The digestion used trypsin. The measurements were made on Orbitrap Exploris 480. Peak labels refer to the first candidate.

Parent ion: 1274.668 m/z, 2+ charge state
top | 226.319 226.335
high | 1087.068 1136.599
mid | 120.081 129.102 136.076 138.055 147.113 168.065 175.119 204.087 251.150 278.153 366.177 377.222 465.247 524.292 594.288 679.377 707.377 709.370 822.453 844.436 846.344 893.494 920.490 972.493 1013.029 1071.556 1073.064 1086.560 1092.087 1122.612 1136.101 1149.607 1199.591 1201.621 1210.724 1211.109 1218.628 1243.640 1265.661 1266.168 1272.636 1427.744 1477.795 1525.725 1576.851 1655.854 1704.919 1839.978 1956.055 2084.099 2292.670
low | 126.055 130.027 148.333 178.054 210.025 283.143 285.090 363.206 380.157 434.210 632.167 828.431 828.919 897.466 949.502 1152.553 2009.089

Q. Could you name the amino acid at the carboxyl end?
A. It is lysine (K).

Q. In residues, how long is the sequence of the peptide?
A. 22 residues in total.

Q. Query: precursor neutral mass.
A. 2547.321 Da, i.e. (m/z − 1.00728) × 2.

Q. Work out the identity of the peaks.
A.
m/z 147.11: y1 +K
m/z 278.15: y2 +M
m/z 377.22: y3 +V
m/z 524.29: y4 +F
m/z 709.37: y6 +GQ
m/z 822.45: y7 +L
m/z 893.49: y8 +A
m/z 1477.80: y13
m/z 1576.85: y14 +V
m/z 1704.92: y15 +Q
m/z 2084.10: y18 +ELH
m/z 1092.09: y19^2 +V
m/z 1149.61: y20^2 +D
m/z 251.15: b2 +LH
m/z 366.18: b3 +D
m/z 465.25: b4 +V
m/z 594.29: b5 +E
m/z 707.38: b6 +L
m/z 844.44: b7 +H
m/z 972.49: b8 +Q
m/z 1071.56: b9 +V
m/z 1427.74: b12 +AER
m/z 1655.85: b14 +VE
m/z 828.43: b14^2
m/z 1839.98: b16 +AL
m/z 920.49: b16^2
m/z 1013.03: b18^2 +GQ
m/z 1086.56: b19^2 +F
m/z 1136.10: b20^2 +V
m/z 1201.62: b21^2 +M
m/z 129.10: y1-H2O
m/z 679.38: a6
m/z 1265.66: prec-H2O^2
m/z 1266.17: prec-NH3^2
m/z 120.08: imm. F
m/z 1087.07: b19^2 M+1
m/z 1136.60: b20^2 M+1

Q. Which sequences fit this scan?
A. LHDVELHQVAERVEALGQFVMK
Posterior probability: 99%